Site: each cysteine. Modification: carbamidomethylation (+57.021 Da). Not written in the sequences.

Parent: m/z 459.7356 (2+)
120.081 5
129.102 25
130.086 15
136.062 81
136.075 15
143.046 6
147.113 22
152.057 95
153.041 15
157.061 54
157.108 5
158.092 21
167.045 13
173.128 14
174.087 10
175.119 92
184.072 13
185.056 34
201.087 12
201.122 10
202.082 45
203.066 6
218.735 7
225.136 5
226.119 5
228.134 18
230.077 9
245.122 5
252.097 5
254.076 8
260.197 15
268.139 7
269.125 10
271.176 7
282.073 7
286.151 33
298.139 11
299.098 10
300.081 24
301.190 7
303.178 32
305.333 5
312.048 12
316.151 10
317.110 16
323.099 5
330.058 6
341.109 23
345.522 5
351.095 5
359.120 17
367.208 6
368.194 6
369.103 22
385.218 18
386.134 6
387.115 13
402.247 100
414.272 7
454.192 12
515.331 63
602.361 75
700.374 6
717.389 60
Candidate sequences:
  SNDSIVQR (prob. 0.99)
Elemental formula: C36H63N13O15
Theoretical neutral mass: 917.4567 Da
Precursor mass error: -0.0 ppm
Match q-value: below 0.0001
Protein match: Membrane protein (PMI0614, B4ESV4)
Measured neutral mass: 917.457 Da
Annotation:
| m/z | ion |
|---|---|
| 157.11 | y1-H2O |
| 158.09 | y1-NH3 |
| 173.13 | int. SI-CO |
| 174.09 | a2 |
| 175.12 | y1 |
| 184.07 | b2-H2O |
| 185.06 | b2-NH3 |
| 201.12 | int. SI |
| 202.08 | b2 |
| 203.07 | int. DS |
| 228.13 | int. VQ |
| 230.08 | int. ND |
| 286.15 | y2-NH3 |
| 298.14 | int. DSI-H2O |
| 299.10 | b3-H2O |
| 300.08 | b3-NH3 |
| 303.18 | y2 |
| 316.15 | int. DSI |
| 317.11 | b3 |
| 385.22 | y3-NH3 |
| 386.13 | b4-H2O |
| 387.12 | b4-NH3 |
| 402.25 | y3 |
| 515.33 | y4 |
| 602.36 | y5 |
| 717.39 | y6 |

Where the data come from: Species listed for the study: Candida albicans and Proteus mirabilis HI4320. Sample conditions: strain: HI4320; medium: KBM cell culture medium; treatment: none (unconditioned medium); time: 5 h. Enzyme used for proteolysis: trypsin. Instrument: Q Exactive HF.